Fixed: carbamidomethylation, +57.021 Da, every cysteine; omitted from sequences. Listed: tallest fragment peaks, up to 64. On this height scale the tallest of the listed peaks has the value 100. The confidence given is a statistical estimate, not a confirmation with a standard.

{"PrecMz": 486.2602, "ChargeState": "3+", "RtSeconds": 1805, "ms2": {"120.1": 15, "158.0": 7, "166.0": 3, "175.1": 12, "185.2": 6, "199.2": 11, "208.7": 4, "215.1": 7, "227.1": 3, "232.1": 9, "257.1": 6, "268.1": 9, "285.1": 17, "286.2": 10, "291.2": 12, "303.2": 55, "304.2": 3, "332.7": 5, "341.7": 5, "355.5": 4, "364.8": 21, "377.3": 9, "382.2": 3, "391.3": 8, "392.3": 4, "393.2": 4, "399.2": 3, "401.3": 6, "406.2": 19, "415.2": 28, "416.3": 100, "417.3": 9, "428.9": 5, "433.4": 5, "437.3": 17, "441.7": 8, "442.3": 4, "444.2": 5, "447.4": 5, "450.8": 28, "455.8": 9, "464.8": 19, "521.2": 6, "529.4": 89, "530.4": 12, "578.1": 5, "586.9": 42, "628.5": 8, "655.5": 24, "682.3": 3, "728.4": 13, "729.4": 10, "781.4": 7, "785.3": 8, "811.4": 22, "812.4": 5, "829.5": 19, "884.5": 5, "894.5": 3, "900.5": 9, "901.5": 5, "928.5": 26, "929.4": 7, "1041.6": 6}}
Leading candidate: FHDRGDTVIIAGR (prob. 0.99)
PTMs: none
Theoretical neutral mass: 1455.7583 Da
Precursor error: +0.3 ppm
Cleavages seen: 9 of 12
From protein: SDR family oxidoreductase (N4G62_07385, A0ABU5LPI8)
Protein positions: 25-37
Peak assignments: y1 = 175.1, y2 = 232.1, y3 = 303.2, y4 = 416.3, y4^2 = 208.7, y5 = 529.4, y6 = 628.5, y11^2 = 586.9, y12^2 = 655.5, y12^3 = 437.3, b2 = 285.1, b6 = 728.4, b6^2 = 364.8, b7 = 829.5, b7^2 = 415.2, b8 = 928.5, b8^2 = 464.8, b9 = 1041.6, y2-17 = 215.1, y4-17 = 399.2, y9-17 = 884.5, y9-18^2 = 442.3, b3-18 = 382.2, b7-18 = 811.4, b7-18^2 = 406.2, b8-18^2 = 455.8, a2 = 257.1, immonium F = 120.1, y4+i = 417.3, y5+i = 530.4, b8+i = 929.4

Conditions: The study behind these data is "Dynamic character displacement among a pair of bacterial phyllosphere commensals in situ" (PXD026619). The study covers Rhizobium sp. Leaf68 and Sphingomonas sp. Leaf257. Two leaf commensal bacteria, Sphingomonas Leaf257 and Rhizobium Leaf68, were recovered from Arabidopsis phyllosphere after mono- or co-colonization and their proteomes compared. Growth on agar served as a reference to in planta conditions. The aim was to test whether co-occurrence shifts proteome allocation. Protease for the digest: trypsin. Measured on Orbitrap Fusion (HCD). The fragment scans are low resolution (about ±0.5 m/z).